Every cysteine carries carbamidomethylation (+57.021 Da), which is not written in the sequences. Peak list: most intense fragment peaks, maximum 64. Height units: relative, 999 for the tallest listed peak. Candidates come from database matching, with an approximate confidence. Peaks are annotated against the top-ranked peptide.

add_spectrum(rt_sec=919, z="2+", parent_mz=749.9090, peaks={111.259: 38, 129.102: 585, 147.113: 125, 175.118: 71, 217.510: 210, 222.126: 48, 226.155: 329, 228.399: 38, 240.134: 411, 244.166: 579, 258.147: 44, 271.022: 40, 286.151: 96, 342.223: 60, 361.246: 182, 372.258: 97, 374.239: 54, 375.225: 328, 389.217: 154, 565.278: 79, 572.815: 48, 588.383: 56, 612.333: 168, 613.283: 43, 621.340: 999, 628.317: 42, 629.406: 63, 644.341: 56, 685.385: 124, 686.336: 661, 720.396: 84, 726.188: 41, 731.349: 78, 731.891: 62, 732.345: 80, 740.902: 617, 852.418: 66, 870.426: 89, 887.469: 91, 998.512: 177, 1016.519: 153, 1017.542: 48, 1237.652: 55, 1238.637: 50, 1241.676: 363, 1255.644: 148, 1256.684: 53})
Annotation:
y(1)-H2O: 129.102
y(1): 147.113
y(2)-H2O: 226.155
b(2)-H2O: 240.134
y(2): 244.166
b(2): 258.147
y(3): 372.258
y(9)^2: 572.815
b(5): 612.333
int. PKEEE: 613.283
y(10)^2: 621.340
y(5): 629.406
y(11)^2: 685.385
prec-H2O^2: 740.902
b(7)-H2O: 852.418
b(7): 870.426
y(7): 887.469
b(8): 998.512
y(8): 1016.519
b(10)-H2O: 1237.652
b(10)-NH3: 1238.637
y(10): 1241.676
b(10): 1255.644
Proposed peptide: EKPKEEEKEKPK
Confidence: 0.99
Other possibilities: none close
PTMs: none
Chemical formula: C65H111N17O23
Precursor error: -0.3 ppm
Intensity explained: 67%
Cleavages seen: 10 of 11
Protein: Serrate RNA effector molecule homolog (Srrt, Q99MR6)
Residues: 393-404
Protein's organism: Mus musculus
Measured neutral mass: 1497.803 Da

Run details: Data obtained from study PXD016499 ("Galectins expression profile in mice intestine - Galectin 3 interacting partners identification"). Sample origin: Mus musculus. Conditions of this sample: strain: C57BL/6; material: jejunum enterocytes. Enzyme used for proteolysis: trypsin. Peptides were fragmented with HCD.